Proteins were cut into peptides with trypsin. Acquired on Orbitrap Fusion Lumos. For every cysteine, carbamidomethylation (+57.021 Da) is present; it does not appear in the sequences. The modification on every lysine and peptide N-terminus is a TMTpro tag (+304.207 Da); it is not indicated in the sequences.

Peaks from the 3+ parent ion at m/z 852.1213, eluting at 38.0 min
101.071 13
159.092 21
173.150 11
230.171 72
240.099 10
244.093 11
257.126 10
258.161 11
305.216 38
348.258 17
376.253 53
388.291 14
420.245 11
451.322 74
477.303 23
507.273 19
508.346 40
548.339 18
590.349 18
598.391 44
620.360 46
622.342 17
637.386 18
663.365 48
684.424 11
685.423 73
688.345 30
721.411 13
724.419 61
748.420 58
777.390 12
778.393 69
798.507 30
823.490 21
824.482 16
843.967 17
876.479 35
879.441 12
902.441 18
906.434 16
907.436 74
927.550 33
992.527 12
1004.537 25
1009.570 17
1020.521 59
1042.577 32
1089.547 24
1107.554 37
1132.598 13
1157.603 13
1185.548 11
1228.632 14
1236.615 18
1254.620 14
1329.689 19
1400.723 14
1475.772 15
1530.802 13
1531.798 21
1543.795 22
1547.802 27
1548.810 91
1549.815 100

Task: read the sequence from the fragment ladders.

The precursor m/z of 852.1213 at charge 3+ translates to a neutral mass of 2553.342 Da.

y series from the C-terminal end, starting value H2O + H+ (19.018):
y1 451.322: +432.304 = K(+304.21)
y2 508.346: +57.024 = G
y3 637.386: +129.040 = E
y4 724.419: +87.033 = S
y5 823.490: +99.071 = V
y6 1009.570: +186.080 = W
Between the last y ion and the whole peptide (MH+): 1544.78 = a stretch that the mass alone does not identify

b-ion series, N-terminus onward, starting at 1.007 (a proton):
b1 420.245: +419.238 = D with the terminal +304.21
b2 507.273: +87.028 = S
b3 620.360: +113.087 = L/I
b4 748.420: +128.060 = Q
b5 876.479: +128.059 = Q
b6 1004.537: +128.058 = Q
b7 1132.598: +128.061 = Q

Between the cleavages of b 1132.598 and y 1009.570, by the precursor mass: 413.19 = a stretch that the mass alone does not identify

From these steps alone: DSLQQQQ<gap 413.19>WVSEGK. Leu and Ile weigh the same, so both are written L.

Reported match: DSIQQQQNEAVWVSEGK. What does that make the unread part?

413.19 = NEAV (calculated 413.191)
Its calculated mass is 2553.332 Da, and the precursor gives 2553.342.

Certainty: 99%
Peak labels: 101.071: imm. Q; 159.092: imm. W; 305.216: cleaved tag; 420.245: b_1; 451.322: y_1; 507.273: b_2; 508.346: y_2; 620.360: b_3; 637.386: y_3; 724.419: y_4; 748.420: b_4; 823.490: y_5; 876.479: b_5; 1004.537: b_6; 1009.570: y_6; 1132.598: b_7; 1228.632: b_8-H2O
Apparently also in the isolation window: ATADDELSFK (2+), giving 477.303: b_2; 548.339: b_3; 598.391: y_2; 663.365: b_4; 685.423: y_3; 778.393: b_5; 798.507: y_4; 907.436: b_6; 927.550: y_5; 1020.521: b_7; 1042.577: y_6; 1107.554: b_8; 1157.603: y_7; 1254.620: b_9; 1329.689: y_9